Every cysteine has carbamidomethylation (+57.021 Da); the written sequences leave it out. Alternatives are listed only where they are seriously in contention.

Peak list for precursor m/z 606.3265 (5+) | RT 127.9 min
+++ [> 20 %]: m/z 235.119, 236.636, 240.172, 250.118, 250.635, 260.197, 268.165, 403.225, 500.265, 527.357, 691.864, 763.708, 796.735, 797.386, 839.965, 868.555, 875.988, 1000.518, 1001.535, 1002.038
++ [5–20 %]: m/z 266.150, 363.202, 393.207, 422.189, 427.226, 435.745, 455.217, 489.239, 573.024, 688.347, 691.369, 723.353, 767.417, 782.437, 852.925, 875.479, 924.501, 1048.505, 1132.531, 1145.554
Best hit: PPAPHWVIQHDADVDRLPDEVLPGILK (confidence 0.90)
Precursor mass error: -0.6 ppm
Measured neutral mass: 3026.596 Da
Stretches of unproven order: P1-A3, W6-V7, I8-Q9, H10-D11, D13-D19, P23-I25, L26-K27
Ions assigned:
- 235.12: int PH
- 250.64: b5++
- 260.20: y2+
- 266.15: b3+
- 268.17: int LPG
- 363.20: b4+
- 393.21: b7++
- 455.22: int LPDE
- 500.27: b5+
- 527.36: y5+
- 763.71: b20+++
- 796.74: b21+++
- 839.97: y15++
- 868.56: y8+
- 875.48: y16++
- 924.50: y17-NH3++
- 1001.54: y18++
- 1002.04: y18++ iso1

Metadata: The origin of the sample is Cupriavidus metallidurans CH34. Sample details: medium: Tris-buffered mineral salt medium with sodium gluconate. The peptides result from digestion with trypsin. The spectra come from Orbitrap Exploris 480, and fragmentation was by HCD.